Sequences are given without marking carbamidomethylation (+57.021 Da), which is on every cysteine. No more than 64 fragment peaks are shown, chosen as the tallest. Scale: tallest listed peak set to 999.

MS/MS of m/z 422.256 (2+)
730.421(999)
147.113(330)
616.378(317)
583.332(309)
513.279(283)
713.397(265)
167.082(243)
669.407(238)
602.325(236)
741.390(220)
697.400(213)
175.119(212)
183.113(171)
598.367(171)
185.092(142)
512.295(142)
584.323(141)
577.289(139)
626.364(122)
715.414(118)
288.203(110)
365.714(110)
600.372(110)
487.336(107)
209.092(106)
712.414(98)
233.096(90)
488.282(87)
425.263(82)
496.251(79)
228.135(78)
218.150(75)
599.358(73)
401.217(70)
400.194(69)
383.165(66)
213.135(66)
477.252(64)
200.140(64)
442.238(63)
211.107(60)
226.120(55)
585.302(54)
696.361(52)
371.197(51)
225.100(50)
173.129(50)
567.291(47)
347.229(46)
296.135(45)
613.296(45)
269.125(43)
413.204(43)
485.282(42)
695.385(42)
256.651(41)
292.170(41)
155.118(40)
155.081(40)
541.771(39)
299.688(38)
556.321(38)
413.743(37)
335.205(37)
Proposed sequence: LNERLAK (prob. 99%)
Mods: none
Ions assigned:
730.421(999) y6
147.113(330) y1
616.378(317) y5
583.332(309) none
513.279(283) b4
713.397(265) y6-NH3
167.082(243) none
669.407(238) a6
602.325(236) none
741.390(220) none
697.400(213) b6
175.119(212) none
183.113(171) none
598.367(171) y5-H2O
185.092(142) none
512.295(142) none
584.323(141) none
577.289(139) none
626.364(122) b5
715.414(118) none
288.203(110) none
365.714(110) y6++
600.372(110) none
487.336(107) y4
209.092(106) none
712.414(98) y6-H2O
233.096(90) none
488.282(87) none
425.263(82) none
496.251(79) b4-NH3
228.135(78) b2
218.150(75) y2
599.358(73) none
401.217(70) none
400.194(69) internal-NER
383.165(66) none
213.135(66) none
477.252(64) none
200.140(64) a2
442.238(63) none
211.107(60) b2-NH3
226.120(55) none
585.302(54) none
696.361(52) none
371.197(51) none
225.100(50) none
173.129(50) none
567.291(47) none
347.229(46) none
296.135(45) none
613.296(45) none
269.125(43) none
413.204(43) none
485.282(42) a4
695.385(42) none
256.651(41) none
292.170(41) none
155.118(40) none
155.081(40) none
541.771(39) none
299.688(38) y5-H2O++
556.321(38) none
413.743(37) precursor-NH3++
335.205(37) none

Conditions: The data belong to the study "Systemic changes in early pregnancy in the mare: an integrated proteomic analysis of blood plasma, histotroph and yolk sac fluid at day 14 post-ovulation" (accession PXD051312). This one is from Equus caballus. Protease: trypsin. Fragmented by HCD.